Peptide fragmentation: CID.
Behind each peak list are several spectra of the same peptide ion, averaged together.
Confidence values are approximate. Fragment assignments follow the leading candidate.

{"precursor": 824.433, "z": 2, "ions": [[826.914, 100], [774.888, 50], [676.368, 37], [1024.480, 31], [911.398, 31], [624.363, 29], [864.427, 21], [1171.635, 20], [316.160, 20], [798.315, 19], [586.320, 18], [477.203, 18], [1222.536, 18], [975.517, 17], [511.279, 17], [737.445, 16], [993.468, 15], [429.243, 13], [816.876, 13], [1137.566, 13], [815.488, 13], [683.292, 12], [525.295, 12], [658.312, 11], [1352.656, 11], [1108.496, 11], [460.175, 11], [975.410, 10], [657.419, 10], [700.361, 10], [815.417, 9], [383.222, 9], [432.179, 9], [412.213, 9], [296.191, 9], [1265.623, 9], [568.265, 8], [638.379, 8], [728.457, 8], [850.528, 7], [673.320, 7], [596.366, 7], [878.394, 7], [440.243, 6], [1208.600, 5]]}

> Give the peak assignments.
{"568.27": "y4", "683.29": "y5 +D", "798.32": "y6 +D", "911.40": "y7 +L", "1024.48": "y8 +I", "1137.57": "y9 +I", "1208.60": "y10 +A", "1265.62": "y11 +G", "1352.66": "y12 +S", "774.89": "y14++ +PV", "296.19": "b3 +VPV", "383.22": "b4 +S", "440.24": "b5 +G", "511.28": "b6 +A", "624.36": "b7 +I", "737.45": "b8 +I", "850.53": "b9 +L", "596.37": "a7", "815.42": "p-H2O++", "412.21": "internal-PVSGA", "525.30": "internal-PVSGAI"}

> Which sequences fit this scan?
1) VPVSGAIILDDTYER: 0.99

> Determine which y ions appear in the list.
y4, y5, y6, y7, y8, y9, y10, y11, y12 and y14.

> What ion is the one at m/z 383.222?
You are looking at b4 at m/z 383.222, which corresponds to the first 4 residues (VPVS), charge 1+.